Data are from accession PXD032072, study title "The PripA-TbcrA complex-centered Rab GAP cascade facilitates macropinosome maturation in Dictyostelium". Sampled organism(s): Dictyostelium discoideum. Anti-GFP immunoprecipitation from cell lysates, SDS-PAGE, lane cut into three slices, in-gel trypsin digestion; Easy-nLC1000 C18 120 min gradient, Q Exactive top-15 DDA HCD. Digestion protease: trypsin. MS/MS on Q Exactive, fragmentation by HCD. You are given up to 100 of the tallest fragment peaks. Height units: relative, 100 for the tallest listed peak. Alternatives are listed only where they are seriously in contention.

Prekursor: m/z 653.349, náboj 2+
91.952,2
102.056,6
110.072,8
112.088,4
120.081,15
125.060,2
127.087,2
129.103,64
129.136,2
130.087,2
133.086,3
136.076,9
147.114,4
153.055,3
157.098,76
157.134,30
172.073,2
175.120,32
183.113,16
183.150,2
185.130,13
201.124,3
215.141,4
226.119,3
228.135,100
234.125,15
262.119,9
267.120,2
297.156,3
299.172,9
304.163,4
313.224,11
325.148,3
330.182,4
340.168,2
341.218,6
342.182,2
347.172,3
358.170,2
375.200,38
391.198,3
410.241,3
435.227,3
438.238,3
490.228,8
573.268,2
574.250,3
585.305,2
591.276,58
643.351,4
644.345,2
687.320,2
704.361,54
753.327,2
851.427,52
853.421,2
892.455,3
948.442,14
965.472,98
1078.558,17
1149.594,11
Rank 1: GVAINFITDAER
Match confidence: 0.99
Lower-ranked matches: none found
Modifications: none; Calculated monoisotopic mass: 1304.6725 Da; Share of listed intensity explained: 88%; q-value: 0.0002; Source protein: RNA helicase (ifdA, P90529); Protein positions: 359-370; Stretches of unproven order: G1-V2
Matched peaks:
m/z 175.120: y1
m/z 304.163: y2
m/z 375.200: y3
m/z 490.228: y4
m/z 591.276: y5
m/z 704.361: y6
m/z 851.427: y7
m/z 965.472: y8
m/z 1078.558: y9
m/z 1149.594: y10
m/z 157.098: b2
m/z 228.135: b3
m/z 341.218: b4
m/z 358.170: y3-NH3
m/z 573.268: y5-H2O
m/z 574.250: y5-NH3
m/z 948.442: y8-NH3
m/z 438.238: b5-NH3
m/z 585.305: b6-NH3
m/z 129.103: a2
m/z 313.224: a4
m/z 644.345: precursor-H2O(2+)
m/z 157.134: internal AI-CO
m/z 185.130: internal AI
m/z 215.141: internal IT
m/z 234.125: internal NF-CO
m/z 262.119: internal NF
m/z 299.172: internal AIN
m/z 102.056: imm(E)
m/z 112.088: imm(R-NH3)
m/z 120.081: imm(F)